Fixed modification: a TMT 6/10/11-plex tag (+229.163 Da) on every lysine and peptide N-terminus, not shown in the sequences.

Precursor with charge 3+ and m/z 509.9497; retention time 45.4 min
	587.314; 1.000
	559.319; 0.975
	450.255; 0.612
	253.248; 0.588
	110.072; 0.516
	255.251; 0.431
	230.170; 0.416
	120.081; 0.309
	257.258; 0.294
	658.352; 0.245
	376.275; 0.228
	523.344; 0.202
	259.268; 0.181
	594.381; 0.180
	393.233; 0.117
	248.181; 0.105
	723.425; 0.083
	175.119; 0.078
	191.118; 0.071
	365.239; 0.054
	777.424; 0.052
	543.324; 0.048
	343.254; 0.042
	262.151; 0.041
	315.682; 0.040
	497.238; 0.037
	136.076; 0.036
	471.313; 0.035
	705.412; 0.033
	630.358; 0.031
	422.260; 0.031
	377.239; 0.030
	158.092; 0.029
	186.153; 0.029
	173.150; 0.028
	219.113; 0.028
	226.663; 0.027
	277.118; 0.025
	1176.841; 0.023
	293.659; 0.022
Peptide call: YGHAFEAFK (0.99)
Modified residues: only the fixed ones | Elemental formula: C68[13C]8H108N14[15N]2O17 | Calculated monoisotopic mass: 1526.8287 Da | Mass error: -1.0 ppm | Explained intensity: 71% | Backbone bonds with an ion: 8 of 8 | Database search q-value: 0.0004 | Observed mass: 1526.827 Da
Peak labels:
	587.314; 1.000 <b3>
	559.319; 0.975 <a3>
	450.255; 0.612 <b2>
	253.248; 0.588 <?>
	110.072; 0.516 <imm H>
	255.251; 0.431 <?>
	230.170; 0.416 <tag ion>
	120.081; 0.309 <imm F>
	257.258; 0.294 <?>
	658.352; 0.245 <b4>
	376.275; 0.228 <y1>
	523.344; 0.202 <y2>
	259.268; 0.181 <?>
	594.381; 0.180 <y3>
	393.233; 0.117 <b1>
	248.181; 0.105 <?>
	723.425; 0.083 <y4>
	175.119; 0.078 <?>
	191.118; 0.071 <AF-CO internal>
	365.239; 0.054 <a1>
	777.424; 0.052 <?>
	543.324; 0.048 <?>
	343.254; 0.042 <?>
	262.151; 0.041 <?>
	315.682; 0.040 <?>
	497.238; 0.037 <?>
	136.076; 0.036 <imm Y>
	471.313; 0.035 <?>
	705.412; 0.033 <y4-H2O>
	630.358; 0.031 <a4>
	422.260; 0.031 <a2>
	377.239; 0.030 <?>
	158.092; 0.029 <?>
	186.153; 0.029 <?>
	173.150; 0.028 <?>
	219.113; 0.028 <AF internal>
	226.663; 0.027 <?>
	277.118; 0.025 <FE internal>
	1176.841; 0.023 <?>
	293.659; 0.022 <?>

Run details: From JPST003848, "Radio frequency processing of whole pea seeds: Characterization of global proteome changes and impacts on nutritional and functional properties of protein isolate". This sample is of Lathyrus oleraceus subsp. oleraceus origin. Protein isolate from pea seeds, TMT labelling, fractionation into 8 fractions per plex, LC-MS/MS on Q Exactive. The sample: material: seed protein isolate. Enzyme used for proteolysis: trypsin. MS/MS acquired on Q Exactive.